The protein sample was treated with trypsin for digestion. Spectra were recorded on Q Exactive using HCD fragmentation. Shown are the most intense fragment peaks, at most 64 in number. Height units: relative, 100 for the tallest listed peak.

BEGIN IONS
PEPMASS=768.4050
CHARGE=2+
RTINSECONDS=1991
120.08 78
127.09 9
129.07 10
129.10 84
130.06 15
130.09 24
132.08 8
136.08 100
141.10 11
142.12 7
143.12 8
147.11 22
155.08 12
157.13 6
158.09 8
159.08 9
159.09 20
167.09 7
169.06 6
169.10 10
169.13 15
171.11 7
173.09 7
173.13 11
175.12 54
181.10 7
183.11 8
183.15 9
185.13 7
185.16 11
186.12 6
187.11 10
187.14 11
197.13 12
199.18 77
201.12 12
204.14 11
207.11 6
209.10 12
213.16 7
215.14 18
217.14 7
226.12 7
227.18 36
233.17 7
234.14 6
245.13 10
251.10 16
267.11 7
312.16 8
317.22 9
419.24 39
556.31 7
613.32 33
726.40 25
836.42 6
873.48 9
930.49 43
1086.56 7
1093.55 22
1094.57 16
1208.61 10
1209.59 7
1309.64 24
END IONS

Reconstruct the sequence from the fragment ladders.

A neutral mass of 1534.795 Da follows from the precursor at m/z 768.4050 with charge 2+.

We read the y series from the C-terminus, starting from water plus a proton (19.018):
y1 175.12: +156.10 = R
y3 419.24: +244.12 = a gap consistent with F + P, or L/I + M
y4 556.31: +137.07 = H
y5 613.32: +57.01 = G
y6 726.40: +113.08 = L/I
y7 873.48: +147.08 = F
y8 930.49: +57.01 = G
y9 1093.55: +163.06 = Y
y11 1309.64: +216.09 = a gap consistent with C + L/I, or D + T, or E + S
Gap between the last y ion and the whole peptide (MH+): 226.16 = maybe L/I + L/I

Sequence with mass gaps: <gap 226.16><gap 216.09>YGFLGH<gap 244.12>R. L is written for L/I.

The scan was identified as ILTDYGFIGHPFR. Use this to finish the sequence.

226.16: IL, 226.168 by calculation
216.09: TD, 216.075 by calculation
244.12: PF, 244.121 by calculation
Its calculated mass is 1534.793 Da, and the precursor gives 1534.795.

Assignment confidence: firm, 99%
Labelled peaks: 136.08 = imm(Y); 120.08 = imm(F); 199.18 = a2; 175.12 = y1; 930.49 = y8; 419.24 = y3; 227.18 = b2; 613.32 = y5; 726.40 = y6; 1309.64 = y11; 1093.55 = y9; 215.14 = int(LT); 197.13 = int(LT-H2O); 187.14 = int(LT-CO); 245.13 = int(PF); 873.48 = y7; 143.12 = int(IG-CO); 158.09 = y1-NH3; 171.11 = int(IG); 556.31 = y4